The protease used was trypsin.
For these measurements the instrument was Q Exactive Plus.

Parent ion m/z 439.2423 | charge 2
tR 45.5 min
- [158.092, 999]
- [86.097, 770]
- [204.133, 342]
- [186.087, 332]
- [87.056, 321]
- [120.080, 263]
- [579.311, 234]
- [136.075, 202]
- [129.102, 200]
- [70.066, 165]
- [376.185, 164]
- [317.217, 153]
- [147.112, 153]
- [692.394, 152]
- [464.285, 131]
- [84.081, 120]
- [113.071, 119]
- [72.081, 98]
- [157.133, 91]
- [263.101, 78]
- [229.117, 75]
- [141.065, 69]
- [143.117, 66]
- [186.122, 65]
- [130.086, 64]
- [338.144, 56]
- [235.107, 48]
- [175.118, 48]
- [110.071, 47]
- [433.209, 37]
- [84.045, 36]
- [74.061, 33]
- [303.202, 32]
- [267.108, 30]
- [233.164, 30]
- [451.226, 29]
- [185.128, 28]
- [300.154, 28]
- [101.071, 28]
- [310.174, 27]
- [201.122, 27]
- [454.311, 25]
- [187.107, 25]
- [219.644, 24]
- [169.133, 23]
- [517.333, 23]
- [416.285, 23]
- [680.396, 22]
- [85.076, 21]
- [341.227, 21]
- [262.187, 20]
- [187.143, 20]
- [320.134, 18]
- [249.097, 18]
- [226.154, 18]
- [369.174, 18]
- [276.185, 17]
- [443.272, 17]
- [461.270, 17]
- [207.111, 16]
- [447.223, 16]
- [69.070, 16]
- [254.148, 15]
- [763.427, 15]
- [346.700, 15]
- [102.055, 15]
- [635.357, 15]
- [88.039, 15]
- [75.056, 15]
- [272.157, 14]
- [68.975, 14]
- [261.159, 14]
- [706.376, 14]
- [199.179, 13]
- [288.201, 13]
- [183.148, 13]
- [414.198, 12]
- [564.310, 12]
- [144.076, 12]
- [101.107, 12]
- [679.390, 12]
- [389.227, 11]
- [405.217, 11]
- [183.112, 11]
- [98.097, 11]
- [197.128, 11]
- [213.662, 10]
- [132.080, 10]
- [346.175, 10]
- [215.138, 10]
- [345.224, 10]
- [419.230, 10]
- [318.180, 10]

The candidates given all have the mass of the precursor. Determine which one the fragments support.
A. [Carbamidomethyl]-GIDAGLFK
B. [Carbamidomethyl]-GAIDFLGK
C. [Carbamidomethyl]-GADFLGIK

B, peptide [Carbamidomethyl]-GAIDFLGK. The counts of b and y ions that match are 4 for A, 10 for B and 6 for C.

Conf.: 85%
Interpreted peaks: 84.081 [imm(K-NH3)] | 86.097 [imm(L/I)] | 87.056 [a1] | 88.039 [imm(D)] | 101.107 [imm(K)] | 120.080 [imm(F)] | 129.102 [y1-H2O] | 130.086 [y1-NH3] | 147.112 [y1] | 157.133 [internal AI-CO] | 158.092 [a2] | 185.128 [internal AI] | 186.087 [b2] | 186.122 [y2-H2O] | 187.107 [y2-NH3] | 201.122 [internal ID-CO] | 204.133 [y2] | 229.117 [internal ID] | 233.164 [internal FL-CO] | 235.107 [internal DF-CO] | 261.159 [internal FL] | 263.101 [internal DF] | 300.154 [internal AID] | 317.217 [y3] | 318.180 [internal FLG] | 346.700 [y6++] | 376.185 [internal IDF] | 414.198 [b4] | 433.209 [internal DFLG] | 447.223 [internal AIDF] | 464.285 [y4] | 579.311 [y5] | 692.394 [y6] | 763.427 [y7]